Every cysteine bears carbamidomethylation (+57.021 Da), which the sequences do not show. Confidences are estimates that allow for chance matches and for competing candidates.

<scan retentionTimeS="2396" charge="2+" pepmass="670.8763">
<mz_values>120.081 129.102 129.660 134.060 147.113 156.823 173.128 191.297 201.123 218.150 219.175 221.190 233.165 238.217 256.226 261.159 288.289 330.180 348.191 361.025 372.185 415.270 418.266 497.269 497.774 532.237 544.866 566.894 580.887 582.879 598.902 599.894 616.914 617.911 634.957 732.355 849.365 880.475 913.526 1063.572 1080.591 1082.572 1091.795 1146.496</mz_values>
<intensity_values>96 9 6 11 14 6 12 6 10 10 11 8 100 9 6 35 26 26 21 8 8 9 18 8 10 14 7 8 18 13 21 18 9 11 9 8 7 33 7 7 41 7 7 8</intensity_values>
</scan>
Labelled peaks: y1+ +K 147.113, y2+ +A 218.150, y4+ +SL 418.266, y8+ 880.475, y10+ +SL 1080.591, b2+ +LF 261.159, b3+ +S 348.191, y1-H2O+ 129.102, y2-NH3+ 201.123, y10-NH3+ 1063.572, b3-H2O+ 330.180, a2+ 233.165, immonium F 120.081
Match: LFSLSDFLSLAK
Posterior probability: 99%
Calculated monoisotopic mass: 1339.7388 Da; Mass error: -0.5 ppm; Measured neutral mass: 1339.738 Da; Order not fixed by the main ion series: L1-F2, S5-L8, S9-L10

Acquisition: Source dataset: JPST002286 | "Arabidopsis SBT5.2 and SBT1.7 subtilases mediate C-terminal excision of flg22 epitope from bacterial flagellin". Apoplastic fluid or o-chlorophenol-extracted culture medium proteins (or gel pieces) reduced with TCEP, alkylated, Lys-C/trypsin digested, C18 desalted; flagellin digests extracted without trypsin. Nano-LC C18, Q Exactive DDA, HCD top10. The sample: organism: Arabidopsis thaliana; strain: Columbia; material: native 2D gel piece of submerged culture medium; genotype: wild type; medium: B5 liquid medium with 1% sucrose; extract: in-gel Lys-C/trypsin digest. Proteins were subjected to digestion with trypsin. Instrument = Q Exactive; fragmentation = HCD.